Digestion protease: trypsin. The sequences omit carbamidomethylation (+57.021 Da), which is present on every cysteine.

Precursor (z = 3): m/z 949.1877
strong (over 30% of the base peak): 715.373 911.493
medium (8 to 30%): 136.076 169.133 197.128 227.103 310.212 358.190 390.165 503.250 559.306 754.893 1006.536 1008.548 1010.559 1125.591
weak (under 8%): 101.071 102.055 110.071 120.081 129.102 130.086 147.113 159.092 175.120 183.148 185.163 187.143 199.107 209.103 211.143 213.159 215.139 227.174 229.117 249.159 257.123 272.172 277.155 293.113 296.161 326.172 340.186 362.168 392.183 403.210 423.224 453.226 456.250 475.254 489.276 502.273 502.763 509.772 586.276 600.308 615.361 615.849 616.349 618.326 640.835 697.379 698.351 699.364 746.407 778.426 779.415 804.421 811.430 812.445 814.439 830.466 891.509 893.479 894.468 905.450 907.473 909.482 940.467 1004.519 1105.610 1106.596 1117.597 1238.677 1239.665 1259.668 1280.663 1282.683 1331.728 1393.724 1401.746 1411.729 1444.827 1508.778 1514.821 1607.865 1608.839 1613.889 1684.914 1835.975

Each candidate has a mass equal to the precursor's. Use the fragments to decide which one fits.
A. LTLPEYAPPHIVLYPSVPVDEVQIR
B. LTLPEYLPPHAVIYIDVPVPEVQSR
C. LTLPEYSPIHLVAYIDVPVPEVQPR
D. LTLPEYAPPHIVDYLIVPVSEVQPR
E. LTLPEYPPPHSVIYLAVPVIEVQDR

(B)

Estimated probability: 99%
Fragment matches:
| m/z | ion |
|---|---|
| 175.120 | y1+ |
| 489.276 | y4+ |
| 618.326 | y5+ |
| 715.373 | y6+ |
| 358.190 | y6++ |
| 814.439 | y7+ |
| 911.493 | y8+ |
| 456.250 | y8++ |
| 1010.559 | y9+ |
| 1125.591 | y10+ |
| 1238.677 | y11+ |
| 1401.746 | y12+ |
| 1514.821 | y13+ |
| 1613.889 | y14+ |
| 1684.914 | y15+ |
| 1008.548 | y18++ |
| 1259.668 | y22++ |
| 215.139 | b2+ |
| 830.466 | b7+ |
| 1331.728 | b12+ |
| 1444.827 | b13+ |
| 1607.865 | b14+ |
| 1835.975 | b16+ |
| 600.308 | y5-H2O+ |
| 698.351 | y6-NH3+ |
| 893.479 | y8-H2O+ |
| 894.468 | y8-NH3+ |
| 197.128 | b2-H2O+ |
| 310.212 | b3-H2O+ |
| 699.364 | b6-H2O+ |
| 812.445 | b7-H2O+ |
| 909.482 | b16-H2O++ |
| 1105.610 | b20-H2O++ |
| 187.143 | a2+ |
| 183.148 | int LP-CO |
| 185.163 | int VI-CO |
| 199.107 | int PE-CO |
| 209.103 | int HA |
| 211.143 | int LP |
| 213.159 | int VI |
| 227.103 | int PE |
| 229.117 | int ID |
| 249.159 | int YL-CO |
| 277.155 | int YL |
| 293.113 | int EY |
| 326.172 | int VPE |
| 340.186 | int LPE |
| 390.165 | int PEY |
| 392.183 | int YID |
| 403.210 | int PPHA |
| 423.224 | int PVPE |
| 502.273 | int PPHAV |
| 503.250 | int LPEY |
| 615.361 | int PPHAVI |
| 101.071 | immonium Q |
| 102.055 | immonium E |
| 110.071 | immonium H |
| 136.076 | immonium Y |